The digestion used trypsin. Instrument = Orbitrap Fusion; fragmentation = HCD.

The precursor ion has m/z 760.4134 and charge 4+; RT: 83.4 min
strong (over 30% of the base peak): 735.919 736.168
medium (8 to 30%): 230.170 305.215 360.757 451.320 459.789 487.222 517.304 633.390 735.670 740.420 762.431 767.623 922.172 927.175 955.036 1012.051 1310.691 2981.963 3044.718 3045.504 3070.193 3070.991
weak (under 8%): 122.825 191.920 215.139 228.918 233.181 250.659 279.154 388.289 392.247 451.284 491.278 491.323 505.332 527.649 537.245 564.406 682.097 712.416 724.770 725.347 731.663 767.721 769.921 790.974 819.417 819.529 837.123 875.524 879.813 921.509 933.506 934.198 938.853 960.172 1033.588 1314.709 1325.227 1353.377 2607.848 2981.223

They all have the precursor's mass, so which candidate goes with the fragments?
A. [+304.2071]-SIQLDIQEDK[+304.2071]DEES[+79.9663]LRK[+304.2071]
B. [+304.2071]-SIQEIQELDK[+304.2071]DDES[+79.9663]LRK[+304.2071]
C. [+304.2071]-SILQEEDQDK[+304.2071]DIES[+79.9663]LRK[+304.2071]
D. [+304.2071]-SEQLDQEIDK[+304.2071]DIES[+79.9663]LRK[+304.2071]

B.

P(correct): 0.98
Ion assignments: {"intact tag": 305.215, "y3++": 360.757, "b1": 392.247, "y1": 451.320, "y5-H3PO4++": 459.789, "b2": 505.332, "y6-H3PO4++": 517.304, "b3": 633.390, "precursor-H3PO4++++": 735.919, "precursor-H3PO4++++ M+1": 736.168, "b4": 762.431, "y8-H3PO4++": 790.974, "b5": 875.524, "b12++": 1012.051}